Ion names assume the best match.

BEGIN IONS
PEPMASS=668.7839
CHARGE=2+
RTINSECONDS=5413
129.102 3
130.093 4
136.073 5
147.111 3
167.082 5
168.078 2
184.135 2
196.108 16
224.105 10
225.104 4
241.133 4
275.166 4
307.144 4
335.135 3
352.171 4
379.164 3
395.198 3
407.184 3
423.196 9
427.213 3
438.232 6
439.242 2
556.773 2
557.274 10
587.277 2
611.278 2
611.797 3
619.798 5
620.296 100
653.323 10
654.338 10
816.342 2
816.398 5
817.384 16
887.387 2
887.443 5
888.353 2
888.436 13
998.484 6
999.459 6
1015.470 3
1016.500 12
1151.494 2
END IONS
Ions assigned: y1-H2O at 129.102, Y immonium at 136.073, y1 at 147.111, b3-H3PO4 at 224.105, y3 at 275.166, int NYG at 335.135, b5-H3PO4 at 423.196, y4 at 438.232, y10++ at 556.773, precursor-H3PO4++ at 619.798, y6 at 653.323, y7 at 816.398, y8 at 887.443, y9 at 1015.470
Candidate: GS(ph)PQAYTNYGAK (99%)
Formula: C55H82N15O22P | Calculated mass: 1335.5496 Da | Share of listed intensity explained: 23% | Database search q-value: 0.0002

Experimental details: The study asks how abscisic acid signalling through protein phosphorylation changes during after-ripening, when barley seed dormancy is lost. Phosphoproteomes of embryos from barley grains were compared. Sample conditions: organism: Hordeum vulgare; material: seed embryo; extract: phosphopeptide enrichment (HAMMOC). The proteins underwent trypsin digestion. Data were collected on TripleTOF 5600.